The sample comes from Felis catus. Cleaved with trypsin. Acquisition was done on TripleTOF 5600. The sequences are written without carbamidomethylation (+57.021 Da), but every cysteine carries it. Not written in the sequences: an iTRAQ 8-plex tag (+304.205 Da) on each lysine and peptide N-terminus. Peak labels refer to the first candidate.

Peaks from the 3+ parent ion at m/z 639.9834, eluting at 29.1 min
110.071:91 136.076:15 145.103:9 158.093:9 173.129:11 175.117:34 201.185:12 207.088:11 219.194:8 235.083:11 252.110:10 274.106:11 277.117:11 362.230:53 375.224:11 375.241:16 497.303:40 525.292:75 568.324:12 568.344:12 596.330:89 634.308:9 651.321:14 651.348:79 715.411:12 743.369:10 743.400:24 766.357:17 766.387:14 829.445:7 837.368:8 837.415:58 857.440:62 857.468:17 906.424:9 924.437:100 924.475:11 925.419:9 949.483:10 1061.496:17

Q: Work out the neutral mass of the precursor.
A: Result 1916.928 Da; calc: (m/z − 1.00728) × 3.

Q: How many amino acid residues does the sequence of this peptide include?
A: 14 residues in total.

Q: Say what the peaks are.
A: 110.071 is imm(H), 136.076 is imm(Y), 158.093 is y(1)-NH3+, 175.117 is y(1)+, 252.110 is internal NH, 277.117 is internal FE, 362.230 is b(1)+, 375.241 is y(3)+, 497.303 is a(2)+, 525.292 is b(2)+, 568.344 is a(3)+, 596.330 is b(3)+, 634.308 is b(9)++, 651.348 is y(5)+, 743.400 is b(4)+, 766.387 is y(6)+, 829.445 is a(5)+, 837.415 is y(7)+, 857.440 is b(5)+, 906.424 is y(8)-H2O+, 924.437 is y(8)+, 1061.496 is y(9)+

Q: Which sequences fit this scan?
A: GYAFNHSADFETVR
Match probability: 0.99

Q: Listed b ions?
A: b1, b2, b3, b4, b5 and b9.

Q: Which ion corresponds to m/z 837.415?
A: m/z 837.415 corresponds to y(7)+, i.e. the last 7 residues (ADFETVR), charge 1+.

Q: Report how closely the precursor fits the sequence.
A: Theory gives m/z 639.9847; the error is then -2.1 ppm.

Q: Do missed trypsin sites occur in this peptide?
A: None present.